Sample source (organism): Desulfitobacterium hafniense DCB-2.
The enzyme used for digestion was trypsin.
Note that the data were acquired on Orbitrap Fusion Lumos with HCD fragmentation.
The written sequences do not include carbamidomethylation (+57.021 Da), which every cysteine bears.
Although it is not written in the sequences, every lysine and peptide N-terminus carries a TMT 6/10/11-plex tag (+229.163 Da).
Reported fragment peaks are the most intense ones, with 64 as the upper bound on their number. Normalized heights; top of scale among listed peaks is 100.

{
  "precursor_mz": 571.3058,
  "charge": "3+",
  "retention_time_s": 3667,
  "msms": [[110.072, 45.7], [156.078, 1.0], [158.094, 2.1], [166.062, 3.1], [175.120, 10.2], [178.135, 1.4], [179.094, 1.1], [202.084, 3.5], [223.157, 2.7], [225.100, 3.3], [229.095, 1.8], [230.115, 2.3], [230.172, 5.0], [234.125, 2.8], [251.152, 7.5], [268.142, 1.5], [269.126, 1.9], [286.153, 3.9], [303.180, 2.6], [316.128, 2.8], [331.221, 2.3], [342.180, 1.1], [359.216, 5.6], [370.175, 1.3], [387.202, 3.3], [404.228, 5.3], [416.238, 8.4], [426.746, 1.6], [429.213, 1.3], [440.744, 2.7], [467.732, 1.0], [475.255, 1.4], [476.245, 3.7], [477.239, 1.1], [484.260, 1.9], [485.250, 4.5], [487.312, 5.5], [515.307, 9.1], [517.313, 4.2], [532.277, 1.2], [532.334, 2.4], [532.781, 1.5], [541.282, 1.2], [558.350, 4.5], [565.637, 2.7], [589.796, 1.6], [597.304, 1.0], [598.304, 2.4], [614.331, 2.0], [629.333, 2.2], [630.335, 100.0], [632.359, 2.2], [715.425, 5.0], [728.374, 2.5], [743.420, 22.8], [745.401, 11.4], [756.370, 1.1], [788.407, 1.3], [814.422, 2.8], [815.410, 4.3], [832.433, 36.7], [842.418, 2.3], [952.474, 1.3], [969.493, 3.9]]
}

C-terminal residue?
Arginine, symbol R.

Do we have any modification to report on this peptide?
Modifications to report: none.

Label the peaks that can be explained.
630.335 -> b4 | 110.072 -> H immonium | 832.433 -> y7 | 743.420 -> b5 | 745.401 -> y6 | 175.120 -> y1 | 515.307 -> b3 | 416.238 -> b2 | 251.152 -> internal LH | 359.216 -> b1 | 487.312 -> a3 | 404.228 -> y3 | 715.425 -> a5 | 230.172 -> intact tag | 485.250 -> y8++ | 815.410 -> y7-NH3 | 517.313 -> y4 | 969.493 -> y8 | 286.153 -> y2-NH3 | 476.245 -> y8-H2O++ | 202.084 -> internal SN | 225.100 -> internal HS | 387.202 -> y3-NH3 | 316.128 -> internal SNN | 814.422 -> y7-H2O | 440.744 -> b6++ | 223.157 -> internal LH-CO | 303.180 -> y2 | 728.374 -> y6-NH3 | 598.304 -> b9++ | 331.221 -> a1 | 230.115 -> internal TQ | 158.094 -> y1-NH3 | 614.331 -> y5-NH3 | 484.260 -> b7++ | 229.095 -> internal NN | 589.796 -> b9-NH3++ | 532.781 -> b8-H2O++ 13C | 475.255 -> b7-H2O++ | 429.213 -> internal SNNL | 952.474 -> y8-NH3 | 532.277 -> b8-H2O++ | 541.282 -> b8++ | 342.180 -> internal NNL

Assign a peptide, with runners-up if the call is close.
EGVDLHSNNLTQR
Probability: 0.99
Not ruled out: -

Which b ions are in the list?
b1, b2, b3, b4, b5, b6, b7, b8 and b9.

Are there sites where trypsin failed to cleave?
No missed sites.

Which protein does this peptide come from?
Putative transcriptional regulator, GntR family (Dhaf_3288, B8G2F6), residues 257 to 269.